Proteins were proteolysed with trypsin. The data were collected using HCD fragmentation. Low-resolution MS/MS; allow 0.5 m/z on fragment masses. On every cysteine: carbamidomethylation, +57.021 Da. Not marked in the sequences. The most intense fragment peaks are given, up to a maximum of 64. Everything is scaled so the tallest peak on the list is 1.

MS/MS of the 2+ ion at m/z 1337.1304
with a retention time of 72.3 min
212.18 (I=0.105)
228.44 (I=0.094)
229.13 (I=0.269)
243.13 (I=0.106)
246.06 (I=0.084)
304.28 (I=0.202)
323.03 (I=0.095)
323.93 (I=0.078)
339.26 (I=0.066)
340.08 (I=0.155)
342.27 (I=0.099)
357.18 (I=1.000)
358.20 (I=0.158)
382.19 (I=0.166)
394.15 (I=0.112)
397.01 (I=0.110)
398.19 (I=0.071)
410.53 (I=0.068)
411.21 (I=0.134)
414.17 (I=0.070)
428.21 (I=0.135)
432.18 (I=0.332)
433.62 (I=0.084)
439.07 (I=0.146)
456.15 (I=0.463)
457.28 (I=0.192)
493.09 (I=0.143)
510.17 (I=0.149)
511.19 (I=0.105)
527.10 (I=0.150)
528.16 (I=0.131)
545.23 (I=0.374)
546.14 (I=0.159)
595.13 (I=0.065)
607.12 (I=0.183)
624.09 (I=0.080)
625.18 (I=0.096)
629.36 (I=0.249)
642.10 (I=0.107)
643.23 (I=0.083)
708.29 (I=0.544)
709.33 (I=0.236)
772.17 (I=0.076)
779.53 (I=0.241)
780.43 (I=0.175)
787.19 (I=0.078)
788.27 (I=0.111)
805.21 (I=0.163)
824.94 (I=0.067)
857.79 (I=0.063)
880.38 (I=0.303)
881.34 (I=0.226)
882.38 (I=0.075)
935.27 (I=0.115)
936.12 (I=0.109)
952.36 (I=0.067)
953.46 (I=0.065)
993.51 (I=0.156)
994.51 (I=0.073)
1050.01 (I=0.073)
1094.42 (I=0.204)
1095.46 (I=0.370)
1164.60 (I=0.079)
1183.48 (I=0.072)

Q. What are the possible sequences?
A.
#1 NNQVADYFNDVLADTLTAYLQER	good

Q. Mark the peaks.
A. 304.28 -> y2; 432.18 -> y3; 545.23 -> y4; 708.29 -> y5; 779.53 -> y6; 880.38 -> y7; 993.51 -> y8; 1094.42 -> y9; 229.13 -> b2; 357.18 -> b3; 456.15 -> b4; 527.10 -> b5; 642.10 -> b6; 805.21 -> b7; 952.36 -> b8; 414.17 -> y3-H2O; 212.18 -> b2-NH3; 339.26 -> b3-H2O; 340.08 -> b3-NH3; 439.07 -> b4-NH3; 510.17 -> b5-NH3; 624.09 -> b6-H2O; 625.18 -> b6-NH3; 787.19 -> b7-H2O; 788.27 -> b7-NH3; 935.27 -> b8-NH3; 1164.60 -> b10-NH3; 428.21 -> a4; 358.20 -> b3 iso1; 457.28 -> b4 iso1; 546.14 -> y4 iso1; 709.33 -> y5 iso1; 994.51 -> y8 iso1

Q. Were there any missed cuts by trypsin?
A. It has none.

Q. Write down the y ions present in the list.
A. y2, y3, y4, y5, y6, y7, y8 and y9.